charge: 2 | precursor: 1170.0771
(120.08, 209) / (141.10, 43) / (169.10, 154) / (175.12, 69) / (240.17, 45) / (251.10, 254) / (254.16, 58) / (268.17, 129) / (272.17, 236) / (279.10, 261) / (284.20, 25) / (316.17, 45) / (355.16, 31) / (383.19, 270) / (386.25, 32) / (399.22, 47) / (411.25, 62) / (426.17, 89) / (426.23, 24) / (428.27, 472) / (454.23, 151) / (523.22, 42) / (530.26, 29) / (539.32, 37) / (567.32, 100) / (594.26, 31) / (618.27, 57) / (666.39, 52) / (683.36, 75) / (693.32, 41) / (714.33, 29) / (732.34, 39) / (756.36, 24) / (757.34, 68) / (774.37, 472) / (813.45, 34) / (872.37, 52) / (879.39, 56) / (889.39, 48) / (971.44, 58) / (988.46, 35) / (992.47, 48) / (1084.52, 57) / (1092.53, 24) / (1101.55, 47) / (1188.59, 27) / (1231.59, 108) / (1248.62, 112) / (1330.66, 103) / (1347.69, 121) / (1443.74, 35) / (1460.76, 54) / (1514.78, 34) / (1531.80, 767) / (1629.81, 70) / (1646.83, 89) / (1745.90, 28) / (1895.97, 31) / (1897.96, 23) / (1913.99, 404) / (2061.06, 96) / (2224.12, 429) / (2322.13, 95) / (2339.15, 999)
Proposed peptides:
- DYFPAVDAIVFLVDAC[Carbamidomethyl]DRPR 0.99
Molecular formula: C106H159N27O31S
Matched intensity: 92%
Backbone bonds with an ion: 17 of 19
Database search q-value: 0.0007
Protein's organism: Spodoptera frugiperda
Precursor neutral mass: 2338.140 Da
Fragment annotation:
immonium F 120.08
PA-CO internal 141.10
PA internal 169.10
y1 175.12
a2 251.10
y2-H2O 254.16
PAV internal 268.17
y2 272.17
b2 279.10
AIV internal 284.20
FPA internal 316.17
PAVD internal 383.19
VDAI internal 399.22
y3-NH3 411.25
b3 426.17
y3 428.27
PAVDA internal 454.23
b4 523.22
PAVDAI internal 567.32
b5 594.26
b6 693.32
y6-H2O 756.36
y6-NH3 757.34
y6 774.37
y7-NH3 872.37
b8 879.39
y7 889.39
y8-NH3 971.44
y8 988.46
b9 992.47
y9-NH3 1084.52
y9 1101.55
y10-NH3 1231.59
y10 1248.62
y11-NH3 1330.66
y11 1347.69
y12-NH3 1443.74
y12 1460.76
y13-NH3 1514.78
y13 1531.80
y14-NH3 1629.81
y14 1646.83
y15 1745.90
y17-H2O 1895.97
y17 1913.99
y18 2061.06
y19 2224.12
precursor 2339.15

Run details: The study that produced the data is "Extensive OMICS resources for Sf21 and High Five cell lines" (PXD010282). Species in the dataset: Spodoptera frugiperda and Trichoplusia ni. Experimental condition: strain: Sf21; material: cells; extract: tryptic peptides, high pH reversed-phase prefractionated; method: MaxQuant Andromeda peak list, HCD FTMS. For digestion, trypsin was used. Note that fragments of known charge are reported as if singly charged.